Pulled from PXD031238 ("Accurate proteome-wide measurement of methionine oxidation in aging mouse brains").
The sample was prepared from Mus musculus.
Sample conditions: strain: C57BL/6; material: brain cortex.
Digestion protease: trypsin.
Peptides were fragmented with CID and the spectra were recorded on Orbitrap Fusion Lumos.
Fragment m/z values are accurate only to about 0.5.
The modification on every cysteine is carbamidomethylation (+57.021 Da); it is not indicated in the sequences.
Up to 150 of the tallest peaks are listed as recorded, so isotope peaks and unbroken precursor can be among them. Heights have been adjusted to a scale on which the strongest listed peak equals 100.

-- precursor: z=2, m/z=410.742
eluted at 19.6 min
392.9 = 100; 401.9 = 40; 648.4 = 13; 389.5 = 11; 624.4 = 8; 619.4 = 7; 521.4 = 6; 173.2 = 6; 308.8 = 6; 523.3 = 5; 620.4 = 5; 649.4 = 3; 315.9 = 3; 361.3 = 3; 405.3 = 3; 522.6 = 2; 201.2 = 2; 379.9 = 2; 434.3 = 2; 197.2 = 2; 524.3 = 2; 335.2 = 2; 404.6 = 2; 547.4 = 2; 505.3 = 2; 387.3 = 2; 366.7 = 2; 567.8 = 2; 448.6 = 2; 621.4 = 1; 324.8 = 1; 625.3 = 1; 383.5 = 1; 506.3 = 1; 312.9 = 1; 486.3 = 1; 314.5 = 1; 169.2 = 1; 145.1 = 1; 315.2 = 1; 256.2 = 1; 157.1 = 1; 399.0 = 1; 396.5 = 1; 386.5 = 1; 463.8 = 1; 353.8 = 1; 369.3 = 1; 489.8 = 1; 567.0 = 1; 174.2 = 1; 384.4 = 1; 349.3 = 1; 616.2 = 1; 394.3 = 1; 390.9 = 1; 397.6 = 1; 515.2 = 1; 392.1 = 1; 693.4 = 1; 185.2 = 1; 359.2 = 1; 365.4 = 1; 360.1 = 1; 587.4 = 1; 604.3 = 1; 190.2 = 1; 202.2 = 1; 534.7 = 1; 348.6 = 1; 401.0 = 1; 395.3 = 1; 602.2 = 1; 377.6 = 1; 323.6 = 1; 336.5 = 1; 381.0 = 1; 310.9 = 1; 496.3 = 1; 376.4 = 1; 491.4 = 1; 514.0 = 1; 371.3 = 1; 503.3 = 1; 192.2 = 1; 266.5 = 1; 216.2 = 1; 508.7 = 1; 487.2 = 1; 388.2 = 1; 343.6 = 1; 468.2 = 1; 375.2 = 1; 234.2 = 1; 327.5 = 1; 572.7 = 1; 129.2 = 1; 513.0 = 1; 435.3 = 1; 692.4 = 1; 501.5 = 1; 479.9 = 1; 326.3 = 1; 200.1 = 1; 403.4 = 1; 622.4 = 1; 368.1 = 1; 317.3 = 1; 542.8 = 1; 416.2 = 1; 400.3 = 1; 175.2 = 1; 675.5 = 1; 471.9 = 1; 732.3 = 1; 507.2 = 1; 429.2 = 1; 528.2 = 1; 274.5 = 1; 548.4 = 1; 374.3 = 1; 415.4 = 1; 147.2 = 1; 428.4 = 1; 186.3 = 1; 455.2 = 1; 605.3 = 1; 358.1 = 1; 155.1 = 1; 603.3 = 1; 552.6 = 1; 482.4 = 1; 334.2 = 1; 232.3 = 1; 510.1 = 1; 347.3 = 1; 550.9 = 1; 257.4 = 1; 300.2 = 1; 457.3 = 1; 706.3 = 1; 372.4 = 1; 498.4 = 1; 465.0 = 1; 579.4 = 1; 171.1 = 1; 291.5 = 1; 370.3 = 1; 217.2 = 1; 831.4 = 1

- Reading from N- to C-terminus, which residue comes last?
  Lysine, i.e. K.

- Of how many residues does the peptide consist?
  Its length is 8 residues.

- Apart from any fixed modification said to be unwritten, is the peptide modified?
  No modifications to list.

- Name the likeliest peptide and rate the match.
  ATTLVTSK, 0.98

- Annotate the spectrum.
  335.2	y3
434.3	y4
648.4	y6
173.2	b2
315.9	y6-H2O++
401.9	precursor-H2O++
435.3	y4 iso1
649.4	y6 iso1

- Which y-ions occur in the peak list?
  y3, y4 and y6.

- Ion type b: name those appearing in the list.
  b2.

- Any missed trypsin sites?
  Missed cleavages: none.